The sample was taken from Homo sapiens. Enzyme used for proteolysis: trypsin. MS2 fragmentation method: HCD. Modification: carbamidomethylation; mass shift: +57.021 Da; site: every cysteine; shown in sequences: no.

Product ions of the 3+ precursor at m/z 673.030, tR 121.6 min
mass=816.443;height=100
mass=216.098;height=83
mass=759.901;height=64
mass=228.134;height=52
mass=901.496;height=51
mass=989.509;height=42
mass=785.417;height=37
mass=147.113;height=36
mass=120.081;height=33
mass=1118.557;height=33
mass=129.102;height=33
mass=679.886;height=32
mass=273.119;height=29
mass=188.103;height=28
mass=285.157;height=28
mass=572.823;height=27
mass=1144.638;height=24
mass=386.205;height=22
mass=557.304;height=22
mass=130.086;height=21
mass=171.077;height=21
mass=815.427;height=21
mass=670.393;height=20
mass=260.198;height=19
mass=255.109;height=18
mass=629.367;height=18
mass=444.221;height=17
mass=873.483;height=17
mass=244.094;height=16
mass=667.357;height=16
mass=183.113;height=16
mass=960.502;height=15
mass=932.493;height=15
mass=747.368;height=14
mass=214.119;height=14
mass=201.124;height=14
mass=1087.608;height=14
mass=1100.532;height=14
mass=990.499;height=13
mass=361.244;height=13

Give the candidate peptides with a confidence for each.
* NTGIICTIGPASRSVETLK (0.99)

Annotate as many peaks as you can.
147.113 = y1, 260.198 = y2, 361.244 = y3, 1087.608 = y10, 1144.638 = y11, 572.823 = y11^2, 629.367 = y12^2, 679.886 = y13^2, 759.901 = y14^2, 816.443 = y15^2, 901.496 = y17^2, 216.098 = b2, 273.119 = b3, 386.205 = b4, 129.102 = y1-H2O, 130.086 = y1-NH3, 255.109 = b3-H2O, 188.103 = a2, 667.357 = parent-NH3^3

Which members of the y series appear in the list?
y1, y2, y3, y10, y11, y12, y13, y14, y15 and y17.

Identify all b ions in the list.
b2, b3 and b4.